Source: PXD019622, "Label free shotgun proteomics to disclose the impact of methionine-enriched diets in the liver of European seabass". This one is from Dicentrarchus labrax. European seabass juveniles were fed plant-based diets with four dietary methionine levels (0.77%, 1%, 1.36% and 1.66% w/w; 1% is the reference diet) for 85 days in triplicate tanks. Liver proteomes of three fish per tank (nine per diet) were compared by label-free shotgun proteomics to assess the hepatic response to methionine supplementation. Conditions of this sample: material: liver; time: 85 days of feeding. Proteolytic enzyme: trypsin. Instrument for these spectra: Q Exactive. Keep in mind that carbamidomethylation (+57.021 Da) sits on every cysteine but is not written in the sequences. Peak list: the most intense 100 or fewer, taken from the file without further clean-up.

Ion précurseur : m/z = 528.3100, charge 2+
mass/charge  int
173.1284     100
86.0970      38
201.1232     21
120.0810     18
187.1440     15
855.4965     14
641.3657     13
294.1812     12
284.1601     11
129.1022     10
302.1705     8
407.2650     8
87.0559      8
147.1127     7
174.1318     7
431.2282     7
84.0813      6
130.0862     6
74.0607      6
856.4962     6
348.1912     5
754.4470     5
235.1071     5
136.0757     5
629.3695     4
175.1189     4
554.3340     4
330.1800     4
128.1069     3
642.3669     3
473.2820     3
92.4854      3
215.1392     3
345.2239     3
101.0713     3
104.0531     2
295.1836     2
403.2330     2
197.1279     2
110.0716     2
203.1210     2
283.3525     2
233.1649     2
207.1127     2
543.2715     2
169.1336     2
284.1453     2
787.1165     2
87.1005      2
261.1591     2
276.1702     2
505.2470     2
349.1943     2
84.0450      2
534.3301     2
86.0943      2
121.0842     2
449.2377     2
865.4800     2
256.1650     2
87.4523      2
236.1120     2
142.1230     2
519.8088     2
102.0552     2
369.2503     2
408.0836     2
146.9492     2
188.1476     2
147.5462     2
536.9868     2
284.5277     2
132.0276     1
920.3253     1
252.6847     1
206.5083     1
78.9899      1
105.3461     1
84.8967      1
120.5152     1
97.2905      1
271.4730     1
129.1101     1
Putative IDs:
1. SLTLSFLFK 99%
Molecular formula: C52H82N10O13
Matched intensity: 77%
Precursor neutral mass: 1054.605 Da
Annotation: 74.0607 -> Imm-T | 84.0813 -> Imm-K-17 | 86.0970 -> Imm-L/I | 87.1005 -> Imm-L/I isotope | 120.0810 -> Imm-F | 121.0842 -> Imm-F isotope | 129.1022 -> y1-18 | 130.0862 -> y1-17 | 147.1127 -> y1 | 173.1284 -> a2 | 174.1318 -> a2 isotope | 187.1440 -> int(LT-28) | 188.1476 -> int(LT-28) isotope | 197.1279 -> int(LT-18) | 201.1232 -> b2 | 207.1127 -> int(SF-28) | 215.1392 -> int(LT) | 233.1649 -> int(FL-28) | 235.1071 -> int(SF) | 236.1120 -> int(SF) isotope | 261.1591 -> int(FL) | 276.1702 -> y2-18 | 284.1601 -> b3-18 | 294.1812 -> y2 | 295.1836 -> y2 isotope | 302.1705 -> b3 | 330.1800 -> int(LSF-18) | 348.1912 -> int(LSF) | 349.1943 -> int(LSF) isotope | 407.2650 -> y3 | 449.2377 -> int(TLSF) | 554.3340 -> y4 | 641.3657 -> y5 | 642.3669 -> y5 isotope | 754.4470 -> y6 | 855.4965 -> y7 | 856.4962 -> y7 isotope